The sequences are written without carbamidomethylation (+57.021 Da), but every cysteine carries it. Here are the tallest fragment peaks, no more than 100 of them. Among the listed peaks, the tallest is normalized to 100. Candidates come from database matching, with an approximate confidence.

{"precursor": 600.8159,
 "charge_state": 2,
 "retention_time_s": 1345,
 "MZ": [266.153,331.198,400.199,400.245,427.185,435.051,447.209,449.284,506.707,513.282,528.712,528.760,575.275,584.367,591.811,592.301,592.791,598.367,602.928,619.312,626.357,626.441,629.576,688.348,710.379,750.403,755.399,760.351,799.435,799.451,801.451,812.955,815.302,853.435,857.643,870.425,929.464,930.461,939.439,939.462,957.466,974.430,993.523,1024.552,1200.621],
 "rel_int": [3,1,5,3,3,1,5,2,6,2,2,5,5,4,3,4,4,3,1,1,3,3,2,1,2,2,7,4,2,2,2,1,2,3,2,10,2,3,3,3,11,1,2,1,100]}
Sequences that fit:
1) RAGDLLEDSPK	99%
Modified residues: none; Precursor mass error: +2.2 ppm; Protein: Hepatoma-derived growth factor (HDGF, P51858); Stretches of unproven order: R1-D4, P10-K11
Annotated peaks: [(331.198, "y3"), (575.275, "y5"), (688.348, "y6"), (400.199, "b4"), (513.282, "b5"), (626.357, "b6"), (755.399, "b7"), (870.425, "b8"), (957.466, "b9"), (939.462, "b9-H2O"), (598.367, "a6"), (929.464, "a9"), (591.811, "precursor-H2O++"), (592.301, "precursor-NH3++"), (1200.621, "precursor")]

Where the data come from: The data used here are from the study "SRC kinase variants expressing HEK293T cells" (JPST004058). Organism of origin: Homo sapiens. Proteins were proteolysed with trypsin.